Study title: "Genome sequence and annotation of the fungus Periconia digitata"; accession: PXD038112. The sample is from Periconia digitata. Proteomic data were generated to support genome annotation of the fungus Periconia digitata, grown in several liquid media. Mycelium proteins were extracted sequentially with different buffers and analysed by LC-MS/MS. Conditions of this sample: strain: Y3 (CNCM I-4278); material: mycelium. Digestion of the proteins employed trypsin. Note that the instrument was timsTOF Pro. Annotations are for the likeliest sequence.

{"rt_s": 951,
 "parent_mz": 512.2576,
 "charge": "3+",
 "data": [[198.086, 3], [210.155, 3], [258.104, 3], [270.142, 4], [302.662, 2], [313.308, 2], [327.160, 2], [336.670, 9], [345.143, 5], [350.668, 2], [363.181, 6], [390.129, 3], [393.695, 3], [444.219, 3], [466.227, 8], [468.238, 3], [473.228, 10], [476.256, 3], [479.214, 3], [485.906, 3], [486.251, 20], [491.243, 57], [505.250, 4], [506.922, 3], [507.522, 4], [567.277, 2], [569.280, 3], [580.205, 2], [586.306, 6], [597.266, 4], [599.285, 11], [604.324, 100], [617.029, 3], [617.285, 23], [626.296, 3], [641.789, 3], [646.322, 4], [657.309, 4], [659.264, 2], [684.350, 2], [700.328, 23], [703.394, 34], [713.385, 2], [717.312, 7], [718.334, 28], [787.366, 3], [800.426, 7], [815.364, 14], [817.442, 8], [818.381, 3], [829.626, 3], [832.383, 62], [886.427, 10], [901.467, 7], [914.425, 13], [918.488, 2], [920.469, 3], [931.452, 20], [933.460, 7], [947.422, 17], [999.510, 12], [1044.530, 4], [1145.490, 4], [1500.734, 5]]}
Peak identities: 363.181: y3 +ESK; 491.243: y4 +Q; 604.324: y5 +I; 302.662: y5^2; 703.394: y6 +V; 817.442: y7 +N; 918.488: y8 +T; 486.251: b4; 617.285: b5 +M; 718.334: b6 +T; 832.383: b7 +N; 931.452: b8 +V; 466.227: b8^2; 1044.530: b9 +I; 473.228: y4-18; 586.306: y5-18; 800.426: y7-17; 901.467: y8-17; 210.155: b2-18; 468.238: b4-18; 599.285: b5-18; 700.328: b6-18; 350.668: b6-18^2; 815.364: b7-17; 914.425: b8-17; 258.104: int(QE); 390.129: int(EEM)
Top hit: KVEEMTNVIQESK (prob. 0.99)
Mods: none; Chemical formula: C64H111N17O24S; Mass error: -12.9 ppm; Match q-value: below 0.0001; Protein match: 60S ribosomal protein L36 (PDIGIT_LOCUS14648, A0A9W4XWV0); Position in protein: 141-153; Protein's organism: Periconia digitata; Precursor neutral mass: 1533.751 Da; Order not fixed by the main ion series: K1-E4, E11-K13